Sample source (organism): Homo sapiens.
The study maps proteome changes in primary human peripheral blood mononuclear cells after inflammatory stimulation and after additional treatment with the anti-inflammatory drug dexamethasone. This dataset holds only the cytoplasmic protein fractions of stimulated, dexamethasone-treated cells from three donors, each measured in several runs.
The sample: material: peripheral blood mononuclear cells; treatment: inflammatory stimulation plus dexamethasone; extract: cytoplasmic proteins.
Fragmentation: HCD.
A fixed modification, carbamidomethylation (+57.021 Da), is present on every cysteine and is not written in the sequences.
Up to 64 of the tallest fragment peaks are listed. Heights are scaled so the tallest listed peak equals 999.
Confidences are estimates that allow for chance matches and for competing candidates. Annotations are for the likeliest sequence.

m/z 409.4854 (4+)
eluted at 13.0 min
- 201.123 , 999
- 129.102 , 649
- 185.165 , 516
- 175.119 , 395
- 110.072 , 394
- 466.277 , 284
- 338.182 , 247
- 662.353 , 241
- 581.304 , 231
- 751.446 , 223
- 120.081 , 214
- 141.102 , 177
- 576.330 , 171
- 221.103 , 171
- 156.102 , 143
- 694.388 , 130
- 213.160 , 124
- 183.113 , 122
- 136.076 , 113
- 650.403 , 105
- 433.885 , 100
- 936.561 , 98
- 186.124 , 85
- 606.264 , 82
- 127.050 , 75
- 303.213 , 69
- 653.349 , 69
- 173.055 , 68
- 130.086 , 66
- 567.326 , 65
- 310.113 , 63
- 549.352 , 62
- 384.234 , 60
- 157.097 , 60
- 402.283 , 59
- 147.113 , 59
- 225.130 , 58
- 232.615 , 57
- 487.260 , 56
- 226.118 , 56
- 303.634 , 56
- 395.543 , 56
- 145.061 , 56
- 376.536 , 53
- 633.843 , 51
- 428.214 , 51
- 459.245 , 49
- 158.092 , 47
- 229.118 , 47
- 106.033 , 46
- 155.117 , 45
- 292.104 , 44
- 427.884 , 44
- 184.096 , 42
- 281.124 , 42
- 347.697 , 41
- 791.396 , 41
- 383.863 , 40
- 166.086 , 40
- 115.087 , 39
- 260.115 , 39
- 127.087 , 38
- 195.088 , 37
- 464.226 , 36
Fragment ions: y1 (175.119), y2 (303.213), y3 (402.283), y4 (549.352), y5 (650.403), y6 (751.446), y8 (936.561), y11(2+) (576.330), y12(2+) (633.843), y13(2+) (662.353), b2 (213.160), y1-NH3 (158.092), y11-H2O(2+) (567.326), y13-H2O(2+) (653.349), a2 (185.165), immonium F (120.081)
Ranked matches:
1. VLVGDGGTGKTTFVKR (0.99)
Modified residues: none; Monoisotopic mass: 1633.9152 Da; Precursor mass error: -1.6 ppm; Share of listed intensity explained: 31%; Bonds covered: 11 of 15; Taxon: Homo sapiens; Observed mass: 1633.912 Da